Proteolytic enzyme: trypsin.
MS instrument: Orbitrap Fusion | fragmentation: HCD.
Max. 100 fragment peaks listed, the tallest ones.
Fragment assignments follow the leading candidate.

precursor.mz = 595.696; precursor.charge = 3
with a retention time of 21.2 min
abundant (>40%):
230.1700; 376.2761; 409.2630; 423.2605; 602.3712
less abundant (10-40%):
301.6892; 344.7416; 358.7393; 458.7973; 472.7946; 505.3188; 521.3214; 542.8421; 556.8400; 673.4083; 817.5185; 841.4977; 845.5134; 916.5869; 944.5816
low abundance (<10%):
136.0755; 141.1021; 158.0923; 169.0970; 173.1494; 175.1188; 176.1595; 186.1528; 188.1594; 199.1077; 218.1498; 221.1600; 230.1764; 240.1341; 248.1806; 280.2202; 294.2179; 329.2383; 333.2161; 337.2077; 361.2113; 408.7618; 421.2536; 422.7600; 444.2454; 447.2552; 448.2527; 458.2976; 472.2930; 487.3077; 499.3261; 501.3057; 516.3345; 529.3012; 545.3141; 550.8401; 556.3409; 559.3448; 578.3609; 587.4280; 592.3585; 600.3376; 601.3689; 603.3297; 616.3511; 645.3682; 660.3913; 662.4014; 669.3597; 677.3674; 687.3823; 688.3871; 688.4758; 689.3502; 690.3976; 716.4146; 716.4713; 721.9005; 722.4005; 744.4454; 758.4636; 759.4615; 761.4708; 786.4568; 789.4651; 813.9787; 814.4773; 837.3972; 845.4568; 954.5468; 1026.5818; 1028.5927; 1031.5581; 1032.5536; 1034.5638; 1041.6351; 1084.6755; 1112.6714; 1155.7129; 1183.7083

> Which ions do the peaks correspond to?
376.28 y1, 505.32 y2, 602.37 y3, 301.69 y3^2, 673.41 y4, 337.21 y4^2, 744.45 y5, 841.50 y6, 421.25 y6^2, 587.43 b1, 294.22 b1^2, 716.47 b2, 358.74 b2^2, 845.51 b3, 423.26 b3^2, 944.58 b4, 472.79 b4^2, 1041.64 b5, 521.32 b5^2, 1112.67 b6, 556.84 b6^2, 1183.71 b7, 592.36 b7^2, 487.31 y2-18, 688.48 a2, 817.52 a3, 916.59 a4, 1084.68 a6, 1155.71 a7, 141.10 internal-PA-28, 169.10 internal-PA, 240.13 internal-PAA, 230.17 whole tag

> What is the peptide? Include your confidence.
{"(tmt)-K(tmt)EEVPAAPEK(tmt)": "high, 99%"}

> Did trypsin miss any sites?
Yes, 1; the enzyme did not cut after K1.

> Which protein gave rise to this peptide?
Neurofilament heavy polypeptide (Nefh, P16884), residues 993 to 1002.

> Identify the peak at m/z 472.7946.
Assignment for m/z 472.7946: b4^2, i.e. the first 4 residues (KEEV), charge 2+.

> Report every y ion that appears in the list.
y1, y2, y3, y4, y5 and y6.